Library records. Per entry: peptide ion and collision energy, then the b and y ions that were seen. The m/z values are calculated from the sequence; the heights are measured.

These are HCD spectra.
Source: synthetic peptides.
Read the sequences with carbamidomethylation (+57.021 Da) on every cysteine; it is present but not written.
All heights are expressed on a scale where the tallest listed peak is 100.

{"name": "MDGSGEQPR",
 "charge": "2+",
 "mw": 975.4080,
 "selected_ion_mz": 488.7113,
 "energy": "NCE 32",
 "productMz": [247.075,272.172,586.294,673.326,730.348,845.375],
 "ab": [36,20,39,16,100,75],
 "assignment": ["b2","y2","y5","y6","y7","y8"]}

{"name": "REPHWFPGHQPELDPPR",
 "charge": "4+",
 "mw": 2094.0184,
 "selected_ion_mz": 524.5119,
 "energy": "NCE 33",
 "productMz": [175.119,260.635,272.172,286.151,353.675,369.224,382.528,383.204,412.219,424.872,427.209,475.735,484.251,500.237,504.246,520.263,544.778,572.775,573.289,597.336,621.815,636.805,695.349,706.342,726.378,823.431,853.410,951.489,1007.485],
 "ab": [27,10,4,11,19,100,3,3,9,7,9,2,4,2,7,46,2,10,7,8,7,6,4,6,5,23,12,4,7],
 "assignment": ["y1","b4++","y2","b2","b5++","y3","y10+++","b3","y7++","b10+++","b6++","b7++","y4","b12+++","b8++","b4","y9++","b9++","y10++","y5","y11++","b10++","y12++","b5","y6","y7","b6","y8","b8"]}

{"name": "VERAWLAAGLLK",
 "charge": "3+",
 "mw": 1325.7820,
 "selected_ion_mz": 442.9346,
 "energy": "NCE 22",
 "productMz": [147.113,229.118,251.173,260.197,286.692,321.672,343.234,373.281,378.214,385.219,413.732,430.302,449.251,456.257,501.340,549.843,572.377,614.364,642.336,685.461,755.420,826.457,954.516,1067.600],
 "ab": [4,3,6,6,15,23,5,2,20,2,9,32,3,3,56,13,100,33,47,16,26,10,1,1],
 "assignment": ["y1","b2","y5++","y2","y6++","b5++","y7++","y3","b6++","b3","b7++","y4","b8++","b4","y5","y10++","y6","y11++","b5","y7","b6","b7","b9","b10"]}

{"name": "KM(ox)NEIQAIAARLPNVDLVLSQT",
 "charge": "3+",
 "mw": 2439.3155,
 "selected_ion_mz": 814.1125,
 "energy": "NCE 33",
 "productMz": [120.066,248.124,276.138,335.156,416.205,519.223,621.835,632.307,678.377,760.366,783.925,831.403,833.459,890.972,944.487,947.514,988.531,997.049,1015.524,1053.591,1097.107],
 "ab": [10,22,4,15,7,6,9,4,7,5,12,15,10,100,9,87,9,60,7,16,6],
 "assignment": ["y1","y2","b2","y3","b7++","b4","b11++","b5","b12++","b6","b14++","b7","b15++","b16++","b8","b17++","y9","b18++","b9","b19++","b20++"]}

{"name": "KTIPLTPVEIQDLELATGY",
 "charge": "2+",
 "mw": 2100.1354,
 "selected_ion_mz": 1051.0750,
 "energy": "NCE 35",
 "productMz": [182.081,230.150,239.103,340.150,343.234,411.187,440.287,490.295,524.271,546.837,553.371,610.866,653.314,654.419,668.380,724.922,789.443,845.985,850.540,881.503,932.027,979.582,1092.666,1220.725,1335.752],
 "ab": [75,14,89,79,100,21,7,12,7,7,23,5,3,80,43,15,11,2,14,1,1,25,19,8,3],
 "assignment": ["y1","b2","y2","y3","b3","y4","b4","b9++","y5","b10++","b5","b11++","y6","b6","b12++","b13++","b14++","b15++","b8","b16++","b17++","b9","b10","b11","b12"]}

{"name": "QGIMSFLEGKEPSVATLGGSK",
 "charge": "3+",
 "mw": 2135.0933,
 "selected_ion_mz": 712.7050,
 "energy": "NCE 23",
 "productMz": [147.113,186.087,299.171,348.188,430.212,458.759,562.320,587.327,610.803,615.838,633.357,680.359,732.425,736.901,810.436,853.952,916.510,919.472,963.460,976.014,1004.525,1045.552,1220.598],
 "ab": [11,15,36,10,11,75,15,11,18,73,36,49,19,56,72,96,86,100,9,37,31,20,9],
 "assignment": ["y1","b2","b3","y4","b4","y10++","y6","y12++","b11++","y13++","y7","y14++","y8","y15++","y16++","y17++","y10","y18++","b9","y19++","y20++","y11","b11"]}

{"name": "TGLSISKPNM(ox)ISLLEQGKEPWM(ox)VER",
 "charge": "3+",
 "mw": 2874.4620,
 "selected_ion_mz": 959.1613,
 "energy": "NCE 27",
 "productMz": [175.119,272.160,359.193,403.230,472.277,523.271,559.309,638.311,687.404,759.375,833.397,859.433,957.522,962.440,1022.043,1045.535,1090.535,1095.040,1147.556,1159.088,1202.604,1245.651,1275.615,1302.662,1404.658,1471.819],
 "ab": [24,27,31,10,22,11,17,26,34,13,100,13,14,53,57,11,14,83,31,38,58,16,15,10,15,15],
 "assignment": ["y1","b3","b4","y3","b5","b10++","b6","y10++","b7","y12++","y6","y14++","b18++","y7","b19++","b10","y8","y18++","y9","y19++","y20++","b12","y10","y22++","y11","b14"]}